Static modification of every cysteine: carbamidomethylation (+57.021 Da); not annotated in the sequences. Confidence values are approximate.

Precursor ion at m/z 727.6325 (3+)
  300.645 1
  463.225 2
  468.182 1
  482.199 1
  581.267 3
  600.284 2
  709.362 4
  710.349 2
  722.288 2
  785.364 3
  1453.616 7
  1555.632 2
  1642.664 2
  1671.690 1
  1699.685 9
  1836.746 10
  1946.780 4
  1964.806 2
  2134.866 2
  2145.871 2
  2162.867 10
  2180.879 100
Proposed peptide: SEQHGSSSGSSS[+27.9949]SYGQHGSGSR (0.05); alternatively SEQHGSSSGSSSS[+27.9949]YGQHGSGSR (0.05); alternatively SEQHGSSSGSS[+27.9949]SSYGQHGSGSR (0.05); alternatively SEQHGSSSGS[+27.9949]SSSYGQHGSGSR (0.05)
The site of the modification is ambiguous.
Measured neutral mass: 2179.876 Da
What each peak is, assuming the first: 463.225 y5, 600.284 y6, 300.645 y6++, 785.364 y8, 1555.632 y16, 1642.664 y17, 1699.685 y18, 1836.746 y19, 1964.806 y20, 482.199 b4, 1946.780 y20-H2O, 2180.879 p

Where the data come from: The sample under study is from Mus musculus. Recorded for this sample: material: CD4+ effector T cells; extract: Strep-Tactin affinity purification of PD-1 complexes. Cleaved with trypsin. Instrument = Orbitrap Fusion Lumos. Processing: isotope clusters collapsed and converted to charge 1; other peaks left as measured.